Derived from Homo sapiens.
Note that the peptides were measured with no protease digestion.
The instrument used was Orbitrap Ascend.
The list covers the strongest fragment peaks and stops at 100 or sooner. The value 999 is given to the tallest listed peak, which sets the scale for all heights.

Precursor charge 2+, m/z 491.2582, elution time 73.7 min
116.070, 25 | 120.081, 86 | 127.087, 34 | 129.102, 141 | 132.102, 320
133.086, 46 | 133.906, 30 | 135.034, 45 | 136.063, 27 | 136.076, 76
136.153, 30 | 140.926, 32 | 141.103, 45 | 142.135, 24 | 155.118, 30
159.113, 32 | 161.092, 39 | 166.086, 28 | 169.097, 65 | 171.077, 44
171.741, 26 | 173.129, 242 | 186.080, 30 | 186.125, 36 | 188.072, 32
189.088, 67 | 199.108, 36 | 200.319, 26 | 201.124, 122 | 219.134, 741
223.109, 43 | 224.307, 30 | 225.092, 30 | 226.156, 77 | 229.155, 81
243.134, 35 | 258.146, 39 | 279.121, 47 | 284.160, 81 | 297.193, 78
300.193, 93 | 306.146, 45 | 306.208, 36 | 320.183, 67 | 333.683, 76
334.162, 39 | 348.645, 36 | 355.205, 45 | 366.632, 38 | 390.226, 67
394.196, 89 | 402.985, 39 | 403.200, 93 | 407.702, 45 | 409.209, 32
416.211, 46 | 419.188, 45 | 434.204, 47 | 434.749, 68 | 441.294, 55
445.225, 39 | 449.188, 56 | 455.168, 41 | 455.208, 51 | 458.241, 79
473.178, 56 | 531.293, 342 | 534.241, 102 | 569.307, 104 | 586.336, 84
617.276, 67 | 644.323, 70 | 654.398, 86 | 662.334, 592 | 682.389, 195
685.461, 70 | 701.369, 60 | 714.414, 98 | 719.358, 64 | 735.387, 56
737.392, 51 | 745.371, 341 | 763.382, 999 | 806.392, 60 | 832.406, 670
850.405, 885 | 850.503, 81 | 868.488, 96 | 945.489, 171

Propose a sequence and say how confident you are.
KPASFMTSI (prob. 99%)

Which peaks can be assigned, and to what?
- immonium F, 120.081
- y1, 132.102
- internal PA-CO, 141.103
- internal TS-CO, 161.092
- internal PA, 169.097
- internal TS-H2O, 171.077
- internal TS, 189.088
- y2-H2O, 201.124
- y2, 219.134
- b2, 226.156
- b3, 297.193
- internal ASF, 306.146
- y3, 320.183
- internal PASF, 403.200
- b5, 531.293
- internal PASFM, 534.241
- b6-H2O, 644.323
- b6, 662.334
- a7, 735.387
- b7-H2O, 745.371
- b7, 763.382
- b8-H2O, 832.406

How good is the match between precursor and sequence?
The calculated m/z equals 491.2573; accordingly, the error equals +1.8 ppm.